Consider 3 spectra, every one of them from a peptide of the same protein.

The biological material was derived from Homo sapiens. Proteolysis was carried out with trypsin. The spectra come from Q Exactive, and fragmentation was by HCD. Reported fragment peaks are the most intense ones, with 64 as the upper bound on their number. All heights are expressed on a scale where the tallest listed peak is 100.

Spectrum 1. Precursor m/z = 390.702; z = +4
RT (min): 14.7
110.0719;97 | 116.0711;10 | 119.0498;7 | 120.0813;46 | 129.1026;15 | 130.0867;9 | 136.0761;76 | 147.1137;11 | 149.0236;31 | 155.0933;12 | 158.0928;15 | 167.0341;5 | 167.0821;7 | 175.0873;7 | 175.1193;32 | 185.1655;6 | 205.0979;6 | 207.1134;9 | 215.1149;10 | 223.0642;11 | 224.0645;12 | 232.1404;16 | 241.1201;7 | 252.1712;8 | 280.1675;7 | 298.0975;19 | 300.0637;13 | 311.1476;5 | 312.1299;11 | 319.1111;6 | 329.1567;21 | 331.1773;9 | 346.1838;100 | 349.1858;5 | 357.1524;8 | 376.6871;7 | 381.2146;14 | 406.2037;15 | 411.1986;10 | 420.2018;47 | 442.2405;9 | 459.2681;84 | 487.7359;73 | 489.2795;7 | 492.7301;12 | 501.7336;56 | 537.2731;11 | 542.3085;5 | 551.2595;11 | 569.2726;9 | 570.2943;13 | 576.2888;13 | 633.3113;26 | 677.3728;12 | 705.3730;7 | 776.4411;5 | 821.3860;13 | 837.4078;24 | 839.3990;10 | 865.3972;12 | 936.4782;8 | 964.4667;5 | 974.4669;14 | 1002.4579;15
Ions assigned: y1 = 175.1193, y2 = 232.1404, y3 = 346.1838, y4 = 459.2681, b2 = 298.0975, b7^2 = 376.6871, b8 = 839.3990, b8^2 = 420.2018, b9 = 1002.4579, b9^2 = 501.7336, y1-17 = 158.0928, y2-17 = 215.1149, y3-17 = 329.1567, y4-17 = 442.2405, b8-18 = 821.3860, b8-18^2 = 411.1986, b9-18^2 = 492.7301, a9 = 974.4669, imm. H = 110.0719, imm. Y = 136.0761
Interpretation: HC(+57.02)AGRLGSYVINGR, probability 99%

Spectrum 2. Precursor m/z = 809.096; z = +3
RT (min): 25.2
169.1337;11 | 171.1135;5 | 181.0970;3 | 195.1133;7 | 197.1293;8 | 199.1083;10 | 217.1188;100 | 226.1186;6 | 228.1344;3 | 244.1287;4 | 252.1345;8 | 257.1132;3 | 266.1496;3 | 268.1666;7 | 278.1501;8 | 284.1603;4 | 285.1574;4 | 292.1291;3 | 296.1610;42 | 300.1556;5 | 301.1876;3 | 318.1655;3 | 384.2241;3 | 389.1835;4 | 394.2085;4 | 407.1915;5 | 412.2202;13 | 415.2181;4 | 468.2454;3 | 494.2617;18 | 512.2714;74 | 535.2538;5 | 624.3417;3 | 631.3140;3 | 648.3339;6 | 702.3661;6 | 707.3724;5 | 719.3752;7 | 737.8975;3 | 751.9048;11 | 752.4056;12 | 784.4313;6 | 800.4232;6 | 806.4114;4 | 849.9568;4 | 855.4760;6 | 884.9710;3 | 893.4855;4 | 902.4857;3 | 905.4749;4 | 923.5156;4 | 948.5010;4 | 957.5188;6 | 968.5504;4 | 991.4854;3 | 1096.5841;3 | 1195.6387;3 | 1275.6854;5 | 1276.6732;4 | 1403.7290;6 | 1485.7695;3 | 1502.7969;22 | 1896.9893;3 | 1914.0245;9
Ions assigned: y2 = 217.1188, y3 = 318.1655, y4 = 415.2181, y5 = 512.2714, b2 = 244.1287, b3 = 407.1915, b4 = 535.2538, b5 = 648.3339, b6 = 719.3752, b7 = 806.4114, b9 = 991.4854, b12 = 1275.6854, b13 = 1403.7290, b13^2 = 702.3661, b14 = 1502.7969, b14^2 = 751.9048, b15^2 = 800.4232, b16^2 = 849.9568, b17^2 = 893.4855, b18 = 1914.0245, b18^2 = 957.5188, y2-18 = 199.1083, y3-18 = 300.1556, y5-18 = 494.2617, y9-18 = 905.4749, b2-18 = 226.1186, b3-18 = 389.1835, b5-17 = 631.3140, b14-17 = 1485.7695, b17-17^2 = 884.9710, b18-17 = 1896.9893, b18-18^2 = 948.5010, b21-17^2 = 1096.5841, int VP-28 = 169.1337, int PP = 195.1133, int VP = 197.1293, int VQ = 228.1344, int PVS-18 = 266.1496, int PPT-18 = 278.1501, int PVS = 284.1603, int GVQ = 285.1574, int YQ = 292.1291, int PPT = 296.1610, int GVQV = 384.2241, int PVSQ = 412.2202, b14^2+i = 752.4056
Interpretation: DKYQLASGQKGVQVPVSQPPTPT, probability 99%

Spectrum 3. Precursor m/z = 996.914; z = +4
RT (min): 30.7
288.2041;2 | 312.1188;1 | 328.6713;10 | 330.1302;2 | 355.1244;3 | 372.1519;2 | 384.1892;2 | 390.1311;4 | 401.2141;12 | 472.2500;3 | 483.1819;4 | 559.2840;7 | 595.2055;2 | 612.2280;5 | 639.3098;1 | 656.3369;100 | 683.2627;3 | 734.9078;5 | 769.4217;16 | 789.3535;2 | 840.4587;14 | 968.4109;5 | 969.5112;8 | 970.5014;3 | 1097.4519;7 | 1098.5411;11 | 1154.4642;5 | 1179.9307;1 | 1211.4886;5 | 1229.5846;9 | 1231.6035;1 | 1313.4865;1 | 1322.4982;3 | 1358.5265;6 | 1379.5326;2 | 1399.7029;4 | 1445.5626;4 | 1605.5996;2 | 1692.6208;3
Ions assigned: y3 = 401.2141, y4 = 472.2500, y5 = 559.2840, y6 = 656.3369, y6^2 = 328.6713, y7 = 769.4217, y8 = 840.4587, y9 = 969.5112, y10 = 1098.5411, y11 = 1229.5846, y13 = 1399.7029, b3 = 355.1244, b4 = 483.1819, b5 = 612.2280, b6 = 683.2627, b8 = 968.4109, b9 = 1097.4519, b10 = 1154.4642, b11 = 1211.4886, b12 = 1358.5265, b13 = 1445.5626, b14 = 1605.5996, b15 = 1692.6208, y3-17 = 384.1892, y6-17 = 639.3098, b5-17 = 595.2055, b26-17^2 = 1313.4865, int EAE-18 = 312.1188, int EAE = 330.1302, int ENQ = 372.1519, int MEE = 390.1311
Interpretation: (-17.03)-QENQEAEREGGM(+15.99)SC(+57.02)SC(+57.02)SSGSGEASAGLMEEALPSAPER, probability 99%

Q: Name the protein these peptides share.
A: Prolyl hydroxylase EGLN2 (EGLN2, Q96KS0).

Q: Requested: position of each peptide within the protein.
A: QENQEAEREGGMSCSCSSGSGEASAGLMEEALPSAPER (139-176), HCAGRLGSYVINGR (266-279), DKYQLASGQKGVQVPVSQPPTPT (385-407).

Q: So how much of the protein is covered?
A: In residues: 75 of 407, or 18%.